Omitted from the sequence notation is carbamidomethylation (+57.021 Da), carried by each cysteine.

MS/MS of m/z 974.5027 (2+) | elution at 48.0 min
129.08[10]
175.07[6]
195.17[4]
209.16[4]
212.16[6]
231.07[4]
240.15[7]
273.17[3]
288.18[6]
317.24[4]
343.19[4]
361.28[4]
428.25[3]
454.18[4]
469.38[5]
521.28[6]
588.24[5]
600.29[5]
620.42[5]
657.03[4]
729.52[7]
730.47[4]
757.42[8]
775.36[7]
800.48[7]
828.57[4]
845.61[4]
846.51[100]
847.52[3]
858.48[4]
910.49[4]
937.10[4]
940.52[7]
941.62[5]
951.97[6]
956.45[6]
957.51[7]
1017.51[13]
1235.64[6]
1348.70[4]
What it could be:
* KEQTLISMPYHVCTLK: 99%
Calculated monoisotopic mass: 1946.9958 Da; Mass error: -2.5 ppm; Neutral mass: 1946.991 Da; Order not fixed by the main ion series: E2-L5, P9-Y10, T14-K16
Matched peaks: [(129.08, "y1-H2O"), (240.15, "b2-H2O"), (343.19, "y3-H2O"), (361.28, "y3"), (469.38, "b4-H2O"), (521.28, "y4"), (600.29, "b5"), (620.42, "y5"), (757.42, "y6"), (800.48, "b7"), (910.49, "y15++"), (1017.51, "y8"), (1235.64, "y10"), (1348.70, "y11")]

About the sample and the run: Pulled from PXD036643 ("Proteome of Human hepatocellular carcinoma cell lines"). The origin of the sample is Homo sapiens. The sample: run type: fraction series; strain: HCCLM3; material: cultured cells; health: hepatocellular carcinoma; medium: DMEM with 10% fetal bovine serum; extract: whole-cell lysate tryptic peptides, high-pH reversed-phase fractionated; fraction: 6. Peptides were produced with trypsin as the protease. MS2 spectra: HCD, acquired on Q Exactive HF. Expect fragment mass errors of up to 0.5 m/z.